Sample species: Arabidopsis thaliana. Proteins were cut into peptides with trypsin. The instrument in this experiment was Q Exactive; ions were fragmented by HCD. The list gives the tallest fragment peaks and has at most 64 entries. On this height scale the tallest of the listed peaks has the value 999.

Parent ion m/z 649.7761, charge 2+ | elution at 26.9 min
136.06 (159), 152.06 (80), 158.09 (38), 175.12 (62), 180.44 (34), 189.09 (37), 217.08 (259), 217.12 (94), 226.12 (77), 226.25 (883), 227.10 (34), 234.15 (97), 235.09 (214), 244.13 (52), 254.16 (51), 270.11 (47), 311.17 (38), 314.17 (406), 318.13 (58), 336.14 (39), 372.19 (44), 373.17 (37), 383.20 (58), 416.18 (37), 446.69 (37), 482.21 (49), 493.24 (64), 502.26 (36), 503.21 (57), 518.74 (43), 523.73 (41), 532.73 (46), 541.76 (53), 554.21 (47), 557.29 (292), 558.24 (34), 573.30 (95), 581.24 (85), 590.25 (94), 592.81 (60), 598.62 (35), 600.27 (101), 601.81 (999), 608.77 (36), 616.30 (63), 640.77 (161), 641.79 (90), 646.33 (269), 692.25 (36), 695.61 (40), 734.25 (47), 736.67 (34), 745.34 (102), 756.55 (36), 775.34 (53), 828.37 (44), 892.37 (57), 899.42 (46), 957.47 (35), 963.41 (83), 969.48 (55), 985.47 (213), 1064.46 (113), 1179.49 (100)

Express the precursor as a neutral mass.
1297.538 Da; that is (m/z − 1.00728) times 2.

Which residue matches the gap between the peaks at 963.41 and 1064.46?
The two peaks differ by 101.05; this matches threonine (T), residue mass 101.05.

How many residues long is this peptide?
Length: 12 residues.

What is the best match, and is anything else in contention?
DKDGSLEM(+15.99)ATDT [firm]

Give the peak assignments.
y2-H2O (217.08); b2-H2O (226.12); b2-NH3 (227.10); y2 (235.09); b2 (244.13); y3-H2O (318.13); y3 (336.14); b7(2+) (373.17); b4 (416.18); b8(2+) (446.69); b9(2+) (482.21); b5 (503.21); b10-H2O(2+) (523.73); b10(2+) (532.73); y5 (554.21); b11-H2O(2+) (581.24); b11(2+) (590.25); b6 (616.30); precursor-H2O(2+) (640.77); b7 (745.34); b8-CH4SO (828.37); b8 (892.37); b9-CH4SO (899.42); b9 (963.41); b10 (1064.46); b11 (1179.49)

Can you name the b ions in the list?
b2, b4, b5, b6, b7, b8, b9, b10 and b11.

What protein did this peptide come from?
(thale cress) hypothetical protein (AN1_LOCUS7394, A0A654ERL1), residues 345 to 356 (shared; other genes: 2).